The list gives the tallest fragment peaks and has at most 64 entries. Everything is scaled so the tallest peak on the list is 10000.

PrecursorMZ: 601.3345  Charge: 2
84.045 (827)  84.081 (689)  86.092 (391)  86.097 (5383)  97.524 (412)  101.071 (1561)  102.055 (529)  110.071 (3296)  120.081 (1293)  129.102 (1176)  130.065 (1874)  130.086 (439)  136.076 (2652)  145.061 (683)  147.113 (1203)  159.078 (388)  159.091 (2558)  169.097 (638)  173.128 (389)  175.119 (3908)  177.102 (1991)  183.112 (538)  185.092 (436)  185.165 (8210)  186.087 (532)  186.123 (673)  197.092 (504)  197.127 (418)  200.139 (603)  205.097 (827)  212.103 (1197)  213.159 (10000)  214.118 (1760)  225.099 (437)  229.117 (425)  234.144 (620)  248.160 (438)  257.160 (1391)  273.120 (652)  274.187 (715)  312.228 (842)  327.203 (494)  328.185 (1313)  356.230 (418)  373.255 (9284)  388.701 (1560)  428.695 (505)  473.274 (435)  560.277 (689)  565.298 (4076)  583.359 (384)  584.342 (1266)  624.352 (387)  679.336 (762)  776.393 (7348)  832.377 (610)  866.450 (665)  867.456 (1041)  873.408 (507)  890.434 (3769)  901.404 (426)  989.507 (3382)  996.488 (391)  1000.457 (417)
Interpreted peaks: y1 +K at 147.113; y2 +S at 234.144; y5 +PSF at 565.298; y6 +N at 679.336; y7 +P at 776.393; y7++ at 388.701; y8 +N at 890.434; y9 +V at 989.507; b2 +VL at 213.159; b3 +V at 312.228; y1-H2O at 129.102; y1-NH3 at 130.086; y8-NH3 at 873.408; a2 at 185.165; internal PS at 185.092; internal VN-CO at 186.123; internal NP at 212.103; internal VN at 214.118; internal LVN at 327.203; Imm-K-NH3 at 84.081; Imm-L/I at 86.097; Imm-F at 120.081
Top hit: VLVNPNPSFSK
Assignment confidence: 0.99
PTMs: none
Elemental formula: C55H88N14O16
Mass error: +3.5 ppm
Explained intensity: 54%
Observed mass: 1200.654 Da

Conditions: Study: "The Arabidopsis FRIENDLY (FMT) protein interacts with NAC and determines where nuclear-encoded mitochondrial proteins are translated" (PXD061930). The biological material was derived from Arabidopsis thaliana. Conditions of this sample: material: seedlings; time: 8 days growth, 6 h biotin labelling; medium: liquid medium; extract: streptavidin-purified biotinylated proteins, on-bead trypsin digest. The protein sample was treated with trypsin for digestion. Instrument of acquisition: Q Exactive Plus.